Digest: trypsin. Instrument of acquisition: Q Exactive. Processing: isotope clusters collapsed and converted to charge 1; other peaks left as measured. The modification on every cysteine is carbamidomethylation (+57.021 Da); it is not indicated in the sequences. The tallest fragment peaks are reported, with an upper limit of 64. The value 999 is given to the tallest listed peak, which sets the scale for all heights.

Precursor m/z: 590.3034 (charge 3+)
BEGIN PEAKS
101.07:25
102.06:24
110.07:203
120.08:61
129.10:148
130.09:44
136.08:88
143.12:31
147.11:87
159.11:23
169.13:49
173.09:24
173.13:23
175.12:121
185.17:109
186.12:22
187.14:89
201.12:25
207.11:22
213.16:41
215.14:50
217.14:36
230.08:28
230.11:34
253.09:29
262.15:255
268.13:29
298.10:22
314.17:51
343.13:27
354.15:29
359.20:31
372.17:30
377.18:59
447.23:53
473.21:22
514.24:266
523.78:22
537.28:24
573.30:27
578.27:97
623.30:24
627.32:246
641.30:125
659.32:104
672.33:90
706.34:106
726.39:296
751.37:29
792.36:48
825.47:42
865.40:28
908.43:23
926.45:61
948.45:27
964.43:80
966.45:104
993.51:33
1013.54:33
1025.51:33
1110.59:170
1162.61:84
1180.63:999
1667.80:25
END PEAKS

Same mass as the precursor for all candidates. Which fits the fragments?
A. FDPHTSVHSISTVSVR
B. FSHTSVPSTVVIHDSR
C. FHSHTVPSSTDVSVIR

B. The number of matched b and y ions is 1 for A, 12 for B and 2 for C.

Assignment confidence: very high, 99%
Fragment annotation: y6 = 726.39 | y4 = 514.24 | y2 = 262.15 | y5 = 627.32 | imm H = 110.07 | y10 = 1110.59 | b6-H2O = 641.30 | y1 = 175.12 | int VI-CO = 185.17 | b6 = 659.32 | imm F = 120.08 | y3 = 377.18 | y5^2 = 314.17 | int VI = 213.16 | y9 = 1013.54 | b10-H2O = 1025.51 | b3 = 372.17 | b3-H2O = 354.15 | int HD = 253.09 | int TV = 201.12 | int TV-CO = 173.13 | a2 = 207.11 | b4 = 473.21